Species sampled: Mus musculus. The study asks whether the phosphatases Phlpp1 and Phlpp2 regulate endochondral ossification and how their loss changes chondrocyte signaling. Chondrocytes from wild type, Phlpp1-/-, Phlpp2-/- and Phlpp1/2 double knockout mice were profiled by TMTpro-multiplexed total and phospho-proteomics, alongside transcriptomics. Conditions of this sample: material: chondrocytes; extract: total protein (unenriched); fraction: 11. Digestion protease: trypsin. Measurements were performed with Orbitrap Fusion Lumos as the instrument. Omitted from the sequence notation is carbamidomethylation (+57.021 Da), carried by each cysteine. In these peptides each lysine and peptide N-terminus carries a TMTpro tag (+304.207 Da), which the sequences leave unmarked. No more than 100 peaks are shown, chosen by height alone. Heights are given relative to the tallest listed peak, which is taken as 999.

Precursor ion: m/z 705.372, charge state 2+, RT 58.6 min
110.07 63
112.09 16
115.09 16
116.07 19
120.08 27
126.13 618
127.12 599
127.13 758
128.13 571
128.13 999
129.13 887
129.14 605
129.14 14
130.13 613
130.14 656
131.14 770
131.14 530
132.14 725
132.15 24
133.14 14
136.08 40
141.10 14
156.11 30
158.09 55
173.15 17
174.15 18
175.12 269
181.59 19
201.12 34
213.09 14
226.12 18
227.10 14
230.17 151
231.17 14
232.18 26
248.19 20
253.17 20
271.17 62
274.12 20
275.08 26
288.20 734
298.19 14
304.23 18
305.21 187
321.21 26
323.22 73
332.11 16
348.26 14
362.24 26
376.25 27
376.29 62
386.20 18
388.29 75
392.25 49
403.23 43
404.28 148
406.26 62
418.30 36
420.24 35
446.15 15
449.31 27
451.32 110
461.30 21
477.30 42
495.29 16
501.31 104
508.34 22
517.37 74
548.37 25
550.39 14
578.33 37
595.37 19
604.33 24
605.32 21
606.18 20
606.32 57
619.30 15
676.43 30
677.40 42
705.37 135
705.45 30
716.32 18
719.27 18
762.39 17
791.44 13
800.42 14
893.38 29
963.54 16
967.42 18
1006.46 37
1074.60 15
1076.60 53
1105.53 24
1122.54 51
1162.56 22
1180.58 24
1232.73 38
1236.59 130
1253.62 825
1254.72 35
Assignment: VLCNSEDIR - 0.99
Mods: only the fixed ones
Formula: C52[13C]7H101N15[15N]2O20S
Intensity explained: 78%
Bonds covered: 7 of 8
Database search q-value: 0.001
From protein: Filamin-A (Flna, Q8BTM8)
Location: 647-655
Taxon: Mus musculus
Precursor neutral mass: 1408.729 Da
Termini: one end was not made by the enzyme
Order not shown by the fragments: S5-E6
Peak identities: immonium R-NH3 112.09 | tag reporter 126.13 | tag reporter 127.12 | tag reporter 127.13 | tag reporter 128.13 | tag reporter 128.13 | tag reporter 129.13 | tag reporter 129.14 | tag reporter 129.14 | tag reporter 130.13 | tag reporter 130.14 | tag reporter 131.14 | tag reporter 131.14 | tag reporter 132.14 | tag reporter 132.15 | tag reporter 133.14 | y1-NH3 158.09 | y1 175.12 | y2-NH3 271.17 | y2 288.20 | intact tag 305.21 | internal-SED 332.11 | a1 376.29 | y3-NH3 386.20 | y3 403.23 | b1 404.28 | internal-NSED 446.15 | b2 517.37 | y5 619.30 | b3 677.40 | p++ 705.37 | y6-NH3 716.32 | b4 791.44 | y7 893.38 | y8 1006.46 | b7 1122.54